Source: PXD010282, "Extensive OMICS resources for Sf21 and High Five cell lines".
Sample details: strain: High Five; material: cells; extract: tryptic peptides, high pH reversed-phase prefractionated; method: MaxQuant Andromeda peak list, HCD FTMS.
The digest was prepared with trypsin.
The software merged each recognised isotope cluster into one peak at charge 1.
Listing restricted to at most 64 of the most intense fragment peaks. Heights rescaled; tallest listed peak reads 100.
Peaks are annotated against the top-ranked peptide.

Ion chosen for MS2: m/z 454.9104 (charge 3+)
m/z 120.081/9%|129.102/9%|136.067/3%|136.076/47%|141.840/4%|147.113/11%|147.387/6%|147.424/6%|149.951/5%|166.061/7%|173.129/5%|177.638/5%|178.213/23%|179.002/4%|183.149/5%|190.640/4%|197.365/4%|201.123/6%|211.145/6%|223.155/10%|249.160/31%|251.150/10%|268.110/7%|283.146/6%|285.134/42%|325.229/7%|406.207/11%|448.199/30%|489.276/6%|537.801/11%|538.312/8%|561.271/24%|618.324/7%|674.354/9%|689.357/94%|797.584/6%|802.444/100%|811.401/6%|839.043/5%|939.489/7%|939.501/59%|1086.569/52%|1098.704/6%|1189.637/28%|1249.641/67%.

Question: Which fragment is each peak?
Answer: 147.113 [y1], 489.276 [y4], 618.324 [y5], 689.357 [y6], 802.444 [y7], 939.501 [y8], 1086.569 [y9], 1249.641 [y10], 561.271 [b4], 674.354 [b5], 129.102 [y1-18], 406.207 [b3-18], 249.160 [a2], 223.155 [int HI-28], 251.150 [int HI], 285.134 [int FH], 448.199 [int YFH], 120.081 [immonium F], 136.076 [immonium Y]

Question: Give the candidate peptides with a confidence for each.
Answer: LYFHIAEGERK
Reliability: high

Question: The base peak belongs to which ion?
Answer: At m/z 802.444: y7, corresponding to the last 7 residues (IAEGERK), charge 1+.

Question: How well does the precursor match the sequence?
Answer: The calculated m/z equals 454.9103; accordingly, the error equals +0.1 ppm.

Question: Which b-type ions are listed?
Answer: b4 and b5.

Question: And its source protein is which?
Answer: SFRICE_019553 (LOC126912942, A0A2H1WXB8, Spodoptera frugiperda), residues 22 to 32; it is shared, with other genes numbering 1.